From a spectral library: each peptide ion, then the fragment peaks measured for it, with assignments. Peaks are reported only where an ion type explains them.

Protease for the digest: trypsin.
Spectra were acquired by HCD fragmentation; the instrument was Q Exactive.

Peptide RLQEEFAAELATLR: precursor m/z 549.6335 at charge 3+
115.087 8 int. AA-CO
120.081 98 immonium F
143.082 7 int. AA
158.092 6 y1-NH3
173.092 15 int. AT
175.119 35 y1
187.143 7 int. TL-CO
197.128 8 int. TL-H2O
201.087 25 int. AE
215.139 7 int. TL
270.191 6 b2
271.175 6 y2-NH3
288.203 13 y2
372.224 5 y3-NH3
389.250 41 y3
398.251 12 b3
437.724 5 b7 2+
442.276 7 y4-H2O
460.287 100 y4
527.293 18 b4
573.371 80 y5
628.343 7 a5
656.335 78 b5
684.407 9 y6-H2O
702.414 48 y6
755.442 4 y7-H2O
773.450 47 y7
775.406 13 a6
803.404 53 b6
844.487 17 y8
846.446 17 a7
874.441 48 b7
917.483 10 a8
945.476 28 b8
1074.520 35 b9
Probability correct: 99%

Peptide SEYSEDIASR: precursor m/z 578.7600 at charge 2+
84.045 12 immonium E-H2O
86.097 24 immonium L/I
102.055 7 immonium E
136.076 100 immonium Y
175.119 23 y1
189.087 73 a2
199.071 6 b2-H2O
217.082 77 b2
223.106 11 int. YS-CO
251.103 13 int. YS
262.150 13 y2
333.188 17 y3
380.144 7 b3
446.271 21 y4
561.299 26 y5
690.340 27 y6
777.372 51 y7
940.436 40 y8
Probability correct: 99%

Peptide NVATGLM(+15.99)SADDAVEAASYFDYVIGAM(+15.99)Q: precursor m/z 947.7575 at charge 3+
214.118 35 b2
229.118 22 int. VE
230.113 24 y2-CH4SO
242.149 16 int. IGA
276.101 43 y2-H2O
285.155 27 b3
294.111 100 y2
365.147 15 y3
386.202 16 b4
389.183 25 int. IGAM(+15.99)
422.168 50 y4
443.222 19 b5
535.253 76 y5
539.284 18 b6-NH3
556.308 41 b6
634.327 16 y6
703.346 15 b7
1145.468 16 b12-NH3
1162.500 42 b12
Probability correct: 99%

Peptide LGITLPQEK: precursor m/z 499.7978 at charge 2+
70.066 6 immonium P
84.081 1 immonium K-NH3
86.097 100 immonium L/I
129.102 3 y1-H2O
143.118 6 a2
147.112 3 y1
171.112 8 b2
187.144 4 int. IT-CO
197.128 3 int. IT-H2O
215.138 5 int. IT
226.118 7 int. PQ
254.149 3 int. GIT-H2O
258.143 1 y2-H2O
272.160 3 int. GIT
276.155 3 y2
284.197 2 b3
355.160 7 int. PQE
367.234 5 b4-H2O
385.242 2 b4
387.187 1 y3-NH3
483.257 1 y4-H2O
614.350 6 y5
715.396 12 y6
885.498 3 y8
Probability correct: 99%